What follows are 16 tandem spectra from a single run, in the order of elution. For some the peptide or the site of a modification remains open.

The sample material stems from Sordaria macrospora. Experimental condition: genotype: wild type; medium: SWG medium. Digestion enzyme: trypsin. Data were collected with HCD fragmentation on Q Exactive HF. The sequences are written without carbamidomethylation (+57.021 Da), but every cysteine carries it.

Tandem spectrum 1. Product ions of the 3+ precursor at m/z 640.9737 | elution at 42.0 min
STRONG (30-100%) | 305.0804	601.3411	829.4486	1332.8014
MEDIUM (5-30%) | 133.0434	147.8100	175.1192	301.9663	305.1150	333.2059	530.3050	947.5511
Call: QCSSGLQACVDIANQIR isolated at M+1, probability 85%
Annotation:
C(cam) immonium: 133.0434
y1: 175.1192
y4: 530.3050
y5: 601.3411
y7: 829.4486

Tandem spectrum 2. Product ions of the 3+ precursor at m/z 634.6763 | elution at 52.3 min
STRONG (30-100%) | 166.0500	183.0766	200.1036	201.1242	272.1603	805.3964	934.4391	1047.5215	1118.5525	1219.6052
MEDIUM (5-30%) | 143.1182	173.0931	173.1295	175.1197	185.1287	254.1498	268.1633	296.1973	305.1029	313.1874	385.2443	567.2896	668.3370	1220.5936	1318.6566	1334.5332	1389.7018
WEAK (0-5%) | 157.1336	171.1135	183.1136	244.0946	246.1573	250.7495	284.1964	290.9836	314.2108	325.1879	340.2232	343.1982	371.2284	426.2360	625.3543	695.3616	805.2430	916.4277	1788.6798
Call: AQLSLAVTALEHTSSFAR, probability 99%
Annotation:
internal AV-CO: 143.1182
internal LA-CO: 157.1336
internal AV: 171.1135
internal TA: 173.0931
internal LS-CO: 173.1295
y1: 175.1197
b2-NH3: 183.0766
internal LS-H2O: 183.1136
internal LA: 185.1287
b2: 200.1036
internal LS: 201.1242
y2: 246.1573
internal SLA-H2O: 254.1498
internal SLA: 272.1603
internal LAV: 284.1964
b3: 313.1874
internal AVTA: 343.1982
internal SLAV: 371.2284
internal LSLA: 385.2443
y5: 567.2896
y6: 668.3370
y13++: 695.3616
y7: 805.3964
y8-H2O: 916.4277
y8: 934.4391
y9: 1047.5215
y10: 1118.5525
y11: 1219.6052
y13: 1389.7018

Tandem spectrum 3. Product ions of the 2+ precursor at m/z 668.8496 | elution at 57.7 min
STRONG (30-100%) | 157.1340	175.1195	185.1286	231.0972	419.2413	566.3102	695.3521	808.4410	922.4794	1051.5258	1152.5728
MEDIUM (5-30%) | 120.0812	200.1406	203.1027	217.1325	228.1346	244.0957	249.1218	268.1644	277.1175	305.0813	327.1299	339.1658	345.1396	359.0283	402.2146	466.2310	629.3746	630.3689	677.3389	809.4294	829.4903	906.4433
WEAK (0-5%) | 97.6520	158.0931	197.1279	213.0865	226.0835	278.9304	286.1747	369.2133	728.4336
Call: ALTENLEFPFR, probability 99%
Annotation:
F immonium: 120.0812
a2: 157.1340
y1-NH3: 158.0931
y1: 175.1195
b2: 185.1286
internal NL-CO: 200.1406
internal TE-CO: 203.1027
internal TE-H2O: 213.0865
internal EN-H2O: 226.0835
internal NL: 228.1346
internal TE: 231.0972
internal EN: 244.0957
internal EF-CO: 249.1218
b3-H2O: 268.1644
internal EF: 277.1175
b3: 286.1747
internal TEN-H2O: 327.1299
internal TEN: 345.1396
y3-NH3: 402.2146
y3: 419.2413
y4: 566.3102
y5-H2O: 677.3389
y5: 695.3521
y6: 808.4410
y7: 922.4794
y8: 1051.5258
y9: 1152.5728

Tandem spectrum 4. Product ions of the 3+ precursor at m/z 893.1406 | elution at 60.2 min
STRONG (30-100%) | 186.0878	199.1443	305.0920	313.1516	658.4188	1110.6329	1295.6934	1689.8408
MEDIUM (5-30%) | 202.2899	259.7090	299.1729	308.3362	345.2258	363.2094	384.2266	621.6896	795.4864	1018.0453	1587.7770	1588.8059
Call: VVANLYVTQTYEGQSDIHSLILGR isolated at M+1, probability 85%
Annotation:
internal AN: 186.0878
b2: 199.1443
internal ANL: 299.1729
y3: 345.2258
b4: 384.2266
y6: 658.4188
y7: 795.4864
y10: 1110.6329
y12: 1295.6934

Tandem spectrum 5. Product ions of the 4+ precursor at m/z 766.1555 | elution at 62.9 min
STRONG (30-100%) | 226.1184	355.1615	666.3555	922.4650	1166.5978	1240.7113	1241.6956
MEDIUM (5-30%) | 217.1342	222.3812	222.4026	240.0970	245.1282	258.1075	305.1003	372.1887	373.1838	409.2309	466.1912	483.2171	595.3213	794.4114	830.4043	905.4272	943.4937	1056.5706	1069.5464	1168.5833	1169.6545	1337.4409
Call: ATPDGLGPHGVLLLAPQEQPFQQATGYVR isolated at M+1, probability 60%
Annotation:
internal PQE: 355.1615
internal PQEQ: 483.2171
y5: 595.3213
y6: 666.3555
y7: 794.4114
y8: 922.4650
y9: 1069.5464
y10: 1166.5978

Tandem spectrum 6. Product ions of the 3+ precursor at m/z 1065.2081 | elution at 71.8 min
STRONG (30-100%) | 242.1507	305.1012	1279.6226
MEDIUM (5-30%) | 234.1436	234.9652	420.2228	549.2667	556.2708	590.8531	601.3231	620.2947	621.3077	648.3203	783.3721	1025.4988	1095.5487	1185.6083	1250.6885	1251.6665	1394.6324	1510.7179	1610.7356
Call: IQGPDASKPTLAAFLATDDPSALQYAEWSK isolated at M+2, probability 90%
Annotation:
y2: 234.1436
b2: 242.1507
y3: 420.2228
y4: 549.2667
y5: 620.2947
y6: 783.3721
y9: 1095.5487
b13: 1250.6885
y11: 1279.6226
y12: 1394.6324
y14: 1610.7356

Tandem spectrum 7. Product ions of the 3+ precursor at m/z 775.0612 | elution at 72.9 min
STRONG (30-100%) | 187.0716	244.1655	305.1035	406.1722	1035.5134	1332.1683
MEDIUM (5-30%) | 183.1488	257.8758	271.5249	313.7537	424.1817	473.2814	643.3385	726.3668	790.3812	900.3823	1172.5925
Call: EGATTIYSLLTHGVFSGDAINR isolated at M+1, probability 60%
Annotation:
b2: 187.0716
y4: 473.2814
y10: 1035.5134
y11: 1172.5925

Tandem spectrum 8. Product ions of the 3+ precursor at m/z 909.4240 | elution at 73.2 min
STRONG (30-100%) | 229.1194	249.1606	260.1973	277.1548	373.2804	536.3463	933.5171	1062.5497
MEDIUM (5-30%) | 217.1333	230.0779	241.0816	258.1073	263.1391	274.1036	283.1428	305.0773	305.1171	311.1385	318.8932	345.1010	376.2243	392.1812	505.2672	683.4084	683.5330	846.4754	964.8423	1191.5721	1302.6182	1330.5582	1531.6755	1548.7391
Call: LYVEVSDAANDGGDQEESYFYLLK isolated at M+1, probability 90% / LYVEVSDAAN[+0.9840]DGGDQEESYFYLLK, probability 5%
Annotation (top candidate):
internal VE: 229.1194
internal ND: 230.0779
a2: 249.1606
internal QE: 258.1073
y2: 260.1973
internal YV: 263.1391
internal SDA: 274.1036
b2: 277.1548
internal YF-CO: 283.1428
internal YF: 311.1385
y3: 373.2804
b3: 376.2243
internal YVE: 392.1812
b4: 505.2672
y4: 536.3463
y5: 683.4084
y6: 846.4754
y7: 933.5171
y8: 1062.5497
y10-NH3: 1302.6182
y13-NH3: 1531.6755
y13: 1548.7391

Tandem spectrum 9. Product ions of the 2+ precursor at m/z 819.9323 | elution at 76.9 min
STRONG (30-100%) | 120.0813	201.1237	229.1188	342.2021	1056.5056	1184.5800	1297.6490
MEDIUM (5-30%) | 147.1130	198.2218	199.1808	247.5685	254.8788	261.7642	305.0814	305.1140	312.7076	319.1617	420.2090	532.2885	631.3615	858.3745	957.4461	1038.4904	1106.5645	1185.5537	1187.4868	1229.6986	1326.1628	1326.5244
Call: DIILQVVSSEITGDK and a sodium ion in place of a proton (+21.982 Da), position not fixed by the fragments, probability 90%
Annotation:
y1: 147.1130
a2: 201.1237
b2: 229.1188
y3: 319.1617
b3: 342.2021
y4: 420.2090
y8: 858.3745
y9: 957.4461
y10-H2O: 1038.4904
y10: 1056.5056
b10: 1106.5645
y11: 1184.5800
y12: 1297.6490

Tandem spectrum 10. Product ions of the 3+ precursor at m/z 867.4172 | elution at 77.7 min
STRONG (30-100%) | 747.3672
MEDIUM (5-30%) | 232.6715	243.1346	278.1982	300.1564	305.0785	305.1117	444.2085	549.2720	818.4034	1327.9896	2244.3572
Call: IEGVFSGTM[+15.9949]SFLFNSFAPTSGSGGGK isolated at M+2, probability 60%
Annotation:
b2: 243.1346
b3: 300.1564
y9: 747.3672
y10: 818.4034

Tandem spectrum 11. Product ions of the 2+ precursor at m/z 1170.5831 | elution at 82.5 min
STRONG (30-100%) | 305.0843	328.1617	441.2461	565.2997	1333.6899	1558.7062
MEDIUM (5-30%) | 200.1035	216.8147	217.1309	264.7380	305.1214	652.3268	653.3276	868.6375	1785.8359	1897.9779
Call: AGAQIIQ[+0.9840]VFDSWAGELSPSSFK isolated at M+1, probability 90%
Annotation:
b3: 200.1035
b4: 328.1617
b5: 441.2461
y5: 565.2997
y6: 652.3268
y6 iso1: 653.3276
y16: 1785.8359

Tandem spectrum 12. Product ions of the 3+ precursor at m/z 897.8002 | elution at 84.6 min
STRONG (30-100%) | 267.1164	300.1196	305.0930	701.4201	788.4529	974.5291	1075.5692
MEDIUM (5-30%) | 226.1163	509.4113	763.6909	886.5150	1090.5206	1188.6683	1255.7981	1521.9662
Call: M[+15.9949]FPQIGIESAPSDLLTWSLAQEIK isolated at M+1, probability 90%
Annotation:
internal PQ: 226.1163
a2: 267.1164
internal PSD: 300.1196
y6: 701.4201
y7: 788.4529
y8: 974.5291
y9: 1075.5692
b10: 1090.5206
y10: 1188.6683

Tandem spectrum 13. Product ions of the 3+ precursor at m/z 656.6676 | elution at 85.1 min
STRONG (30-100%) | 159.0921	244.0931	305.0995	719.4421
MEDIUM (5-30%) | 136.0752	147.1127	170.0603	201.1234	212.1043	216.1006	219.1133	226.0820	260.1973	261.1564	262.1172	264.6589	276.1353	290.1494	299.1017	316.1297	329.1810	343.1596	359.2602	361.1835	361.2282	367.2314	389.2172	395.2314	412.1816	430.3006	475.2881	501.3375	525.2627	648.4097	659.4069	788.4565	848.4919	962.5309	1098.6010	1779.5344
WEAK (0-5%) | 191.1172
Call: DQVSIWEFNEAFAAVIK isolated at M+1, probability 98%
Annotation:
y1: 147.1127
W immonium: 159.0921
internal AF-CO: 191.1172
internal SI: 201.1234
a2: 216.1006
internal AF: 219.1133
b2-H2O: 226.0820
b2: 244.0931
y2: 260.1973
internal FN: 262.1172
internal AFA: 290.1494
internal WE: 316.1297
b3: 343.1596
y3: 359.2602
internal FAAV: 389.2172
b4-H2O: 412.1816
y4: 430.3006
y5: 501.3375
b5-H2O: 525.2627
y6: 648.4097
y7: 719.4421
y8: 848.4919
y9: 962.5309

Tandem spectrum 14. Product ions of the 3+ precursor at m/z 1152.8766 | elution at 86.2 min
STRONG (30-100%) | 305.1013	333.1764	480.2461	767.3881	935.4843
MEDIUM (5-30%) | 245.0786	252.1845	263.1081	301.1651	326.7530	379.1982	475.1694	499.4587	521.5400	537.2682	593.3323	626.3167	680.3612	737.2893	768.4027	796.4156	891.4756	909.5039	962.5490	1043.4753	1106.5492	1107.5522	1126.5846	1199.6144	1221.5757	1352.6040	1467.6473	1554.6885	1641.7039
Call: ASEGPLAGILAYTEDEVVSSDMN[+0.9840]GNPASSIFDAK, probability 90%
Annotation:
internal ED: 245.0786
y3: 333.1764
internal TEDE: 475.1694
y4: 480.2461
b6-H2O: 537.2682
y5: 593.3323
b7: 626.3167
y6: 680.3612
y7: 767.3881
b9: 796.4156
b10: 909.5039
y9: 935.4843
y11: 1106.5492
y12: 1221.5757
y13: 1352.6040
y14: 1467.6473
y15: 1554.6885
y16: 1641.7039

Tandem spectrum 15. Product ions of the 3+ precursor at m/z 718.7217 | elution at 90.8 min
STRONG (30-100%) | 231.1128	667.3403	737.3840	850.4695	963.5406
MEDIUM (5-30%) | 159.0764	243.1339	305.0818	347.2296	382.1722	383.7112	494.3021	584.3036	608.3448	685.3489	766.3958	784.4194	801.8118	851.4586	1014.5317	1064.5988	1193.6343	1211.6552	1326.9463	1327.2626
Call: SAPSGGTLATVFTILENFSLK isolated at M+1, probability 90%
Annotation:
b2: 159.0764
internal LE: 243.1339
y3: 347.2296
b5-H2O: 382.1722
y4: 494.3021
y5: 608.3448
y6: 737.3840
y7: 850.4695
y8: 963.5406
y9: 1064.5988
y10: 1211.6552

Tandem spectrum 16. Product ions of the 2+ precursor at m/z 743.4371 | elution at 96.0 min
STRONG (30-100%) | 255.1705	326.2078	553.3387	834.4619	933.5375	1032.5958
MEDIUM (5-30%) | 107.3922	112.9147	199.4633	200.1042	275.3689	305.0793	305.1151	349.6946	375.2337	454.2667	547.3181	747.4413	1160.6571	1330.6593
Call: [+27.9949]-LIAQVVSSITASLR, probability 90%
Annotation:
internal AQ: 200.1042
b2: 255.1705
b3: 326.2078
y3: 375.2337
b4: 454.2667
y5: 547.3181
b5: 553.3387
y7: 747.4413
y8: 834.4619
y9: 933.5375
y10: 1032.5958
y11: 1160.6571